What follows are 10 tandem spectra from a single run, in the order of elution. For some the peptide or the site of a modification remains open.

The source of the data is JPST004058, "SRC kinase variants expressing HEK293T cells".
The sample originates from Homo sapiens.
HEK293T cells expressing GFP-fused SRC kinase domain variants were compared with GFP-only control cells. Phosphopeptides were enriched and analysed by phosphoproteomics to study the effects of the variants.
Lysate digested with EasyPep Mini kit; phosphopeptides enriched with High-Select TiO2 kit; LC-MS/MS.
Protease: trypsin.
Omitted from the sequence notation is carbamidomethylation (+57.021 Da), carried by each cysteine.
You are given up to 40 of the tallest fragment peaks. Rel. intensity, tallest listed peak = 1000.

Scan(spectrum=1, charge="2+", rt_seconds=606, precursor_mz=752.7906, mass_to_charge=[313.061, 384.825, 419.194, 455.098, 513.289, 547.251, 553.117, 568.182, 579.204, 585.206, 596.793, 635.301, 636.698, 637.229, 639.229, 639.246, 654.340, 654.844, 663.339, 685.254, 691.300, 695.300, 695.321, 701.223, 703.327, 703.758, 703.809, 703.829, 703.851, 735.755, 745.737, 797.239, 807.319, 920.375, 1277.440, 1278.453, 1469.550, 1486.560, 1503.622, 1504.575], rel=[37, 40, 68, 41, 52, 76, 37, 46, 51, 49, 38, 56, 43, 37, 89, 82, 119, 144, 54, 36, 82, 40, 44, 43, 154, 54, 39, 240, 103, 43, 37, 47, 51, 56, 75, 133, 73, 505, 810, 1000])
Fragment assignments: 419.194 = y3 | 547.251 = y4 | 691.300 = y6 | 920.375 = y8 | 1277.440 = y10 | 639.229 = y10++ | 585.206 = b4 | 568.182 = b4-NH3 | 797.239 = b6-NH3 | 703.809 = parent-H3PO4++ | 1504.575 = parent
ID: QVNY(ph)NDGSQEDR (90%)

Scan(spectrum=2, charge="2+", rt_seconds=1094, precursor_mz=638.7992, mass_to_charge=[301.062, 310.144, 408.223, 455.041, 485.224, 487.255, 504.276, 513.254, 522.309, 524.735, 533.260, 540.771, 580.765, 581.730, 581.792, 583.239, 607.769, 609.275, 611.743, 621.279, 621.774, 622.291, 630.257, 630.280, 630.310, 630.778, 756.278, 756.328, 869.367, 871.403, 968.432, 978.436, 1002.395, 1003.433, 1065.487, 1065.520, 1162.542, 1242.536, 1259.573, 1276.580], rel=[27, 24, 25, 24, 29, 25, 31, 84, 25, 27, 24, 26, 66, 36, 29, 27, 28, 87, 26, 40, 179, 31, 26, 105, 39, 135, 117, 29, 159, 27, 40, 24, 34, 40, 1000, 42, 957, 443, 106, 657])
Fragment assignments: 513.254 = y4 | 756.278 = y5 | 869.367 = y6 | 968.432 = y7 | 1065.487 = y8 | 1162.542 = y9 | 408.223 = b4 | 524.735 = y8-NH3++ | 504.276 = b5-NH3 | 630.280 = parent-NH3++ | 1276.580 = parent | 630.778 = parent-NH3++ isotope
ID: NPPVLY(ph)HNSR (99%)

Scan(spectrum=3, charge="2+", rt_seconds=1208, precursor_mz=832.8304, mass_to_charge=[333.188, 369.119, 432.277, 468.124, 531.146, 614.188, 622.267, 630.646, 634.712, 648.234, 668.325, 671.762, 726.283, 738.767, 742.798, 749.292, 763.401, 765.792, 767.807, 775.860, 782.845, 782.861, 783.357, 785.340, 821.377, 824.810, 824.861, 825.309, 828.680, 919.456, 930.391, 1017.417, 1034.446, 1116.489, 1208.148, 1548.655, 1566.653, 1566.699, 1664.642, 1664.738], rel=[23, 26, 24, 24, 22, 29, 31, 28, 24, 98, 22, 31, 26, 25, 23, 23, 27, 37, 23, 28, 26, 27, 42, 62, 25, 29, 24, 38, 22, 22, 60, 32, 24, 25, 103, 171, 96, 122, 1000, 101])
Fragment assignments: 333.188 = y3 | 763.401 = y7 | 930.391 = y8 | 1017.417 = y9 | 1116.489 = y10 | 648.234 = b6 | 919.456 = y9-H3PO4 | 531.146 = b5-H2O | 1664.642 = parent
ID: SGCDEVSS(ph)TSEIGTR (75%); alternatively SGCDEVSSTS(ph)EIGTR (10%)
Positional isomers that this scan does not fully resolve.

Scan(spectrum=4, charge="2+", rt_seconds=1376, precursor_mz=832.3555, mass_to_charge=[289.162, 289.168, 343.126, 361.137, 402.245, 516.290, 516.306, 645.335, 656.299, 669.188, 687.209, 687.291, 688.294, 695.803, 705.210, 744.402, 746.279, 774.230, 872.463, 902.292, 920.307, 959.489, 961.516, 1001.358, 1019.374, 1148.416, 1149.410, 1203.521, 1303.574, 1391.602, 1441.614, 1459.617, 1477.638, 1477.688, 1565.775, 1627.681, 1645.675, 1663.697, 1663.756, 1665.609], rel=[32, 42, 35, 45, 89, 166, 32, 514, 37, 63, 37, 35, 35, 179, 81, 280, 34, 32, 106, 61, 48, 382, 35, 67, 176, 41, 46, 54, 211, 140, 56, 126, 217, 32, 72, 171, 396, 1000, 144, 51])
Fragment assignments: 289.162 = y2 | 402.245 = y3 | 516.290 = y4 | 645.335 = y5 | 744.402 = y6 | 872.463 = y7 | 959.489 = y8 | 1303.574 = y10 | 695.803 = y11++ | 1477.638 = y12 | 361.137 = b4 | 705.210 = b6 | 920.307 = b8 | 1019.374 = b9 | 1148.416 = b10 | 687.291 = y11-NH3++ | 1459.617 = y12-H2O | 343.126 = b4-H2O | 687.209 = b6-H2O | 774.230 = b7-H2O | 902.292 = b8-H2O | 1001.358 = b9-H2O | 1663.697 = parent | 1149.410 = b10 isotope
ID: DASSTY(ph)SQVENLNR (99%)

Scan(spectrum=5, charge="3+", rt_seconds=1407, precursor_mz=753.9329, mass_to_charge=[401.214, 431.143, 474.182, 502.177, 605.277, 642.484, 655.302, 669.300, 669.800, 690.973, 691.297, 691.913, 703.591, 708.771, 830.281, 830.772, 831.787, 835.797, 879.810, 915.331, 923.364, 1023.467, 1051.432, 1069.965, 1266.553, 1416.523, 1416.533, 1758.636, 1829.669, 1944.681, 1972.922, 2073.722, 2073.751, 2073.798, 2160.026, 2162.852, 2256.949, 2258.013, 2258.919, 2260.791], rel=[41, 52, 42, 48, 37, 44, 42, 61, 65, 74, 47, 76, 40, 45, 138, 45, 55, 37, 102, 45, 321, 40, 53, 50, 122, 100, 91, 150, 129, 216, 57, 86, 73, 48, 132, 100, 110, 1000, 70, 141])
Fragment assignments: 1416.523 = y11 | 708.771 = y11++ | 830.281 = y12++ | 1758.636 = y13 | 879.810 = y13++ | 1829.669 = y14 | 915.331 = y14++ | 1944.681 = y15 | 2073.722 = y16 | 691.913 = y16+++ | 431.143 = b4 | 502.177 = b5 | 474.182 = a5
ID: DAEDAVY(ph)GRDGY(ph)DYDGYR (35%); alternatively DAEDAVY(ph)GRDGYDY(ph)DGYR (30%); alternatively DAEDAVY(ph)GRDGYDYDGY(ph)R (15%)
Positional isomers that this scan does not fully resolve.

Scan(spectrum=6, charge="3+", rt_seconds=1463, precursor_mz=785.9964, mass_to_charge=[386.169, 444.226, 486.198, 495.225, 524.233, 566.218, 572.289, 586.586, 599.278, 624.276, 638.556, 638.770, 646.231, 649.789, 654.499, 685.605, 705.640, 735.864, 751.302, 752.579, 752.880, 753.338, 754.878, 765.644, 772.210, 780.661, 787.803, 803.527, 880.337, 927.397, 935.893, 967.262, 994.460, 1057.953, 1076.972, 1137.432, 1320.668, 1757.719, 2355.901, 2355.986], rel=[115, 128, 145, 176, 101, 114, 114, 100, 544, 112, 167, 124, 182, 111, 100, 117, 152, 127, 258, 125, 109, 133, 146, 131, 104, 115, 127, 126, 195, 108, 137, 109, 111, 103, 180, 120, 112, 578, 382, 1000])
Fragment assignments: 1757.719 = y16 | 935.893 = y17++ | 486.198 = b4 | 599.278 = b5 | 624.276 = y6-NH3 | 927.397 = y17-NH3++ | 753.338 = parent-H3PO4+++ | 2355.986 = parent
ID: DQQNLPYGVT(ph)PAS(ph)PSGHSQGR (10%); alternatively DQQNLPYGVTPAS(ph)PSGHS(ph)QGR (10%); alternatively DQQNLPYGVTPAS(ph)PS(ph)GHSQGR (5%); alternatively DQQNLPYGVT(ph)PASPSGHS(ph)QGR (5%)
Positional isomers that this scan does not fully resolve.

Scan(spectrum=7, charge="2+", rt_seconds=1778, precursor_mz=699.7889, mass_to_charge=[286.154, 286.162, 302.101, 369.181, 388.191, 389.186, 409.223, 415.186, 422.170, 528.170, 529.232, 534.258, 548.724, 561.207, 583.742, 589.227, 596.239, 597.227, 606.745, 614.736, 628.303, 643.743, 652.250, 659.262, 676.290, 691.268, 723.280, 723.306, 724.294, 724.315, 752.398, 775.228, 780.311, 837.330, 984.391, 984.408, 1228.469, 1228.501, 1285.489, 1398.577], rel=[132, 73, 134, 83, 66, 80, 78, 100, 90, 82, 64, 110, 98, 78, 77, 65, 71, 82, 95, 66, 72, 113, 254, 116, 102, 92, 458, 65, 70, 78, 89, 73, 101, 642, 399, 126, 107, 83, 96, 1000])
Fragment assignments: 409.223 = y3 | 652.250 = y4 | 723.280 = y5 | 837.330 = y6 | 984.391 = y7 | 1228.469 = y9 | 614.736 = y9++ | 1285.489 = y10 | 415.186 = b4 | 676.290 = b6 | 659.262 = b6-NH3 | 691.268 = parent-NH3++ | 1398.577 = parent
ID: IGDEFNAY(ph)YAR (95%)

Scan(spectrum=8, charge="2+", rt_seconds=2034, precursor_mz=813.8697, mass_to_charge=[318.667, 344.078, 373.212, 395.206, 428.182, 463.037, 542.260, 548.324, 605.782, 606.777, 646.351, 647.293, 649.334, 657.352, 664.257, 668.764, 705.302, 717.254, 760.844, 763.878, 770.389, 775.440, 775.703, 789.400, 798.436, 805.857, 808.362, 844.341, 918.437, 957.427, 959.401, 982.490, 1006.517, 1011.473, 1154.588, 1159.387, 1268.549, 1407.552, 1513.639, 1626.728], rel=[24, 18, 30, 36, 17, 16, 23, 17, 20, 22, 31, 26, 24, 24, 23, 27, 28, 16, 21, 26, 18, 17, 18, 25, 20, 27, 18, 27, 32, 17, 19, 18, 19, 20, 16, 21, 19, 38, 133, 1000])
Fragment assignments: 373.212 = y3 | 844.341 = y6 | 957.427 = y7 | 1513.639 = y12 | 1626.728 = parent
ID: IPTNDELLY(ph)DPEK (90%)

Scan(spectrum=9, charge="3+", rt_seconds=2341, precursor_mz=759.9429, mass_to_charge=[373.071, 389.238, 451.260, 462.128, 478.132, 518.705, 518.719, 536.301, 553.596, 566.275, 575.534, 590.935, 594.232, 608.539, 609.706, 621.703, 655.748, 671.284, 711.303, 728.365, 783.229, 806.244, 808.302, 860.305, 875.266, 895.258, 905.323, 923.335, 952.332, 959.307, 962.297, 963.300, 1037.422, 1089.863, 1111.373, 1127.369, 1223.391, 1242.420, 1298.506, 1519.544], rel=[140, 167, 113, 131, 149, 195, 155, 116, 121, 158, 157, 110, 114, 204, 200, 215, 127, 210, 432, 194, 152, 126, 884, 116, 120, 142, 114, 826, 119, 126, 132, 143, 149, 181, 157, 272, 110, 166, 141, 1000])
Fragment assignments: 808.302 = y5 | 923.335 = y6 | 518.705 = y7++ | 1298.506 = y9 | 806.244 = b7 | 1127.369 = b10 | 1242.420 = b11 | 905.323 = y6-H2O | 875.266 = b8-H2O | 962.297 = b9-H2O | 963.300 = b9-H2O isotope
ID: SAAEM(ox)Y(ph)GSSFDLDY(ph)DFQR (85%)

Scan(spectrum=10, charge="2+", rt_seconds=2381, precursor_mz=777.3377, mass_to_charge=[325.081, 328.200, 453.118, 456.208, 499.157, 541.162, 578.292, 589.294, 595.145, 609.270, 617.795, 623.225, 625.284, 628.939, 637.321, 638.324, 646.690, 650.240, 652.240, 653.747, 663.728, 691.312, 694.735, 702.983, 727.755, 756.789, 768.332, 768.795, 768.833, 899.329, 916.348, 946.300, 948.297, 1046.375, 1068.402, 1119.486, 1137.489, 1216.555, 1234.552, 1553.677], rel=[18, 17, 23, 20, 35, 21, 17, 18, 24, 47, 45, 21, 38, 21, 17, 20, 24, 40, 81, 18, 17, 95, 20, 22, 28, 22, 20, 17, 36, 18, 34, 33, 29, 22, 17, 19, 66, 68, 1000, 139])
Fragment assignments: 637.321 = y5 | 1137.489 = y9 | 1234.552 = y10 | 691.312 = y11++ | 1046.375 = b9 | 328.200 = y3-NH3 | 1119.486 = y9-H2O | 1216.555 = y10-H2O | 609.270 = y10-NH3++ | 899.329 = b8-H2O | 768.332 = parent-H2O++ | 768.833 = parent-NH3++ | 499.157 = PGTY(ph) internal
ID: GDFPGTY(ph)VEYIGR (90%)